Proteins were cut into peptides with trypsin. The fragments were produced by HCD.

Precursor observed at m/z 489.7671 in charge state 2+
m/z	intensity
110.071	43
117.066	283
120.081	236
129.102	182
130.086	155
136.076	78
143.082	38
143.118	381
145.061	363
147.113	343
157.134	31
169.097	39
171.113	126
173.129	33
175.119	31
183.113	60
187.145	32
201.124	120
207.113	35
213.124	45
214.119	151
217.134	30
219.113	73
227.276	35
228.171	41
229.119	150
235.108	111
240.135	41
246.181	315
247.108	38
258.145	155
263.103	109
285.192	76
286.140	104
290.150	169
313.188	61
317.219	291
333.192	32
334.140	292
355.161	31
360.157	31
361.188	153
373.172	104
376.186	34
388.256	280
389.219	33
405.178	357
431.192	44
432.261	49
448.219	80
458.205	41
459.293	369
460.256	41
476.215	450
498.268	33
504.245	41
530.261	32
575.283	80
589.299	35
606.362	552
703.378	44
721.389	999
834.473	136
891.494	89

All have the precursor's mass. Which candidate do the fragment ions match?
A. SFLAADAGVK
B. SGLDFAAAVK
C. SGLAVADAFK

B (SGLDFAAAVK).

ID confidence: 0.99
Peak annotations: 117.066 [a2] | 120.081 [immonium F] | 129.102 [y1-18] | 130.086 [y1-17] | 143.082 [int. AA] | 143.118 [int. GL-28] | 145.061 [b2] | 147.113 [y1] | 171.113 [int. GL] | 201.124 [int. LD-28] | 214.119 [int. AAA] | 219.113 [int. FA] | 228.171 [y2-18] | 229.119 [int. LD] | 235.108 [int. DF-28] | 240.135 [b3-18] | 246.181 [y2] | 258.145 [b3] | 263.103 [int. DF] | 286.140 [int. GLD] | 290.150 [int. FAA] | 313.188 [int. AAAV] | 317.219 [y3] | 334.140 [int. DFA] | 355.161 [b4-18] | 361.188 [int. FAAA] | 373.172 [b4] | 376.186 [int. LDF] | 388.256 [y4] | 405.178 [int. DFAA] | 459.293 [y5] | 606.362 [y6] | 703.378 [y7-18] | 721.389 [y7] | 834.473 [y8] | 891.494 [y9]